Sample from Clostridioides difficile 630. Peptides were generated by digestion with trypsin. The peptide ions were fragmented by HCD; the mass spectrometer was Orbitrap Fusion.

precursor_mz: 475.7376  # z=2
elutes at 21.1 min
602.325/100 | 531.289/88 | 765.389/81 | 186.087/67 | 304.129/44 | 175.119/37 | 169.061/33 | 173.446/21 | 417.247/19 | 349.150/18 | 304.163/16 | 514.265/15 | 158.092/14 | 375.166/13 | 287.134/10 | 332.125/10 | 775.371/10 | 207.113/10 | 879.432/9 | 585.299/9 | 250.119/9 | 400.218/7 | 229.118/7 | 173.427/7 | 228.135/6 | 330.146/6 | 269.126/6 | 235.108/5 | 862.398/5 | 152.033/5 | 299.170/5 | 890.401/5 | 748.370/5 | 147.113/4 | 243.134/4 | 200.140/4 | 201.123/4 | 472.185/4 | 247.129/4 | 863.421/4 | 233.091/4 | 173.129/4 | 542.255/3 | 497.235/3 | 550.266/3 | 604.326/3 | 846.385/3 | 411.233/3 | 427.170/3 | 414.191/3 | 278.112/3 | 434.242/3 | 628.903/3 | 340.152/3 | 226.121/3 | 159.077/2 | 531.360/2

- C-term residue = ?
  Arginine, i.e. R.

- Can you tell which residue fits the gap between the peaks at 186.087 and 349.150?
  They sit 163.063 apart, and that matches tyrosine (Y) (residue mass 163.063).

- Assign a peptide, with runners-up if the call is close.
  ANYANLER
Certainty: 99%

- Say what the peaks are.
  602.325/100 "y5" | 531.289/88 "y4" | 765.389/81 "y6" | 186.087/67 "b2" | 304.129/44 "n/a" | 175.119/37 "y1" | 169.061/33 "b2-NH3" | 173.446/21 "n/a" | 417.247/19 "y3" | 349.150/18 "b3" | 304.163/16 "y2" | 514.265/15 "y4-NH3" | 158.092/14 "a2" | 375.166/13 "n/a" | 287.134/10 "y2-NH3" | 332.125/10 "b3-NH3" | 775.371/10 "n/a" | 207.113/10 "internal-YA-CO" | 879.432/9 "y7" | 585.299/9 "y5-NH3" | 250.119/9 "internal-NY-CO" | 400.218/7 "y3-NH3" | 229.118/7 "n/a" | 173.427/7 "n/a" | 228.135/6 "internal-NL" | 330.146/6 "n/a" | 269.126/6 "n/a" | 235.108/5 "internal-YA" | 862.398/5 "y7-NH3" | 152.033/5 "n/a" | 299.170/5 "internal-ANL" | 890.401/5 "n/a" | 748.370/5 "y6-NH3" | 147.113/4 "n/a" | 243.134/4 "internal-LE" | 200.140/4 "internal-NL-CO" | 201.123/4 "n/a" | 472.185/4 "n/a" | 247.129/4 "n/a" | 863.421/4 "n/a" | 233.091/4 "n/a" | 173.129/4 "n/a" | 542.255/3 "n/a" | 497.235/3 "n/a" | 550.266/3 "n/a" | 604.326/3 "n/a" | 846.385/3 "n/a" | 411.233/3 "n/a" | 427.170/3 "n/a" | 414.191/3 "n/a" | 278.112/3 "internal-NY" | 434.242/3 "n/a" | 628.903/3 "n/a" | 340.152/3 "n/a" | 226.121/3 "n/a" | 159.077/2 "n/a" | 531.360/2 "n/a"

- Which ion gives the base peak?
  m/z: 602.325 | Ion: y5 | Description: the last 5 residues (ANLER), charge 1+

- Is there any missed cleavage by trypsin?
  There are none.